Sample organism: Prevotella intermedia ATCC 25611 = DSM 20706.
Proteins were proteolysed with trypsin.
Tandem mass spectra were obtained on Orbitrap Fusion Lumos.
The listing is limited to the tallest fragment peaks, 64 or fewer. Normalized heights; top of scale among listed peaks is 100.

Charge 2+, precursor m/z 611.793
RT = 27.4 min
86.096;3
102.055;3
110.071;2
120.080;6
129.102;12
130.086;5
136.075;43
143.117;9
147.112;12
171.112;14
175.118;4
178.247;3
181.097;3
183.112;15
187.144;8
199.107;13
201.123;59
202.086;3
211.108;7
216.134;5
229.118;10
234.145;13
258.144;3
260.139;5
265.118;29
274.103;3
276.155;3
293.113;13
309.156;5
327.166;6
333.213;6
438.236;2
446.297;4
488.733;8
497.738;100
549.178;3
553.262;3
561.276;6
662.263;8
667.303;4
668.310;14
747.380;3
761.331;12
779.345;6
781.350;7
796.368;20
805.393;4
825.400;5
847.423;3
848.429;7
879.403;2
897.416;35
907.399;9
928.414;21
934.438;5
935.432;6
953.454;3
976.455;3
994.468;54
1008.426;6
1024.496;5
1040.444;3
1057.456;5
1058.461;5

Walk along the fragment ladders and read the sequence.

A precursor at m/z 611.793 with charge 2+ means a neutral mass of 1221.571 Da.

The y-ion series, read from the C-terminus, with a start of 19.018 (water plus a proton):
y1 147.112: +128.094 = K
y2 234.145: +87.033 = S
y3 333.213: +99.068 = V
y4 446.297: +113.084 = L/I
y5 668.310: +222.013 = C(+119.00)
y6 796.368: +128.058 = Q
y7 897.416: +101.048 = T
y8 994.468: +97.052 = P
Beyond the last y ion, up to the whole peptide (MH+): 228.11 = tentatively D + L/I, or E + V, or M + P, order unknown

That gives <228.11>PTQC[Cysteinyl]LVSK; these steps do not settle the rest. Each L may be isoleucine.

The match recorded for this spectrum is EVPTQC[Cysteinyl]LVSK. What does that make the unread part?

EV weighs 228.111, for the gap of 228.11.
Peptide mass: 1221.573 Da (calculated).

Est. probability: 90%
Assigned peaks: imm. L/I (86.096); a1 (102.055); y1-H2O (129.102); y1-NH3 (130.086); y1 (147.112); int. PT-CO (171.112); int. PT-H2O (181.097); int. PT (199.107); a2 (201.123); b2-H2O (211.108); y2-H2O (216.134); b2 (229.118); y2 (234.145); int. PTQ-H2O (309.156); int. PTQ (327.166); y3 (333.213); y4 (446.297); y8-H2O^2+ (488.733); y8^2+ (497.738); int. PTQC[Cysteinyl] (549.178); int. PTQC[Cysteinyl]L (662.263); y5 (668.310); int. PTQC[Cysteinyl]LV (761.331); y6-NH3 (779.345); y6 (796.368); y7-H2O (879.403); y7 (897.416); y8-H2O (976.455); y8 (994.468); b9-H2O (1058.461)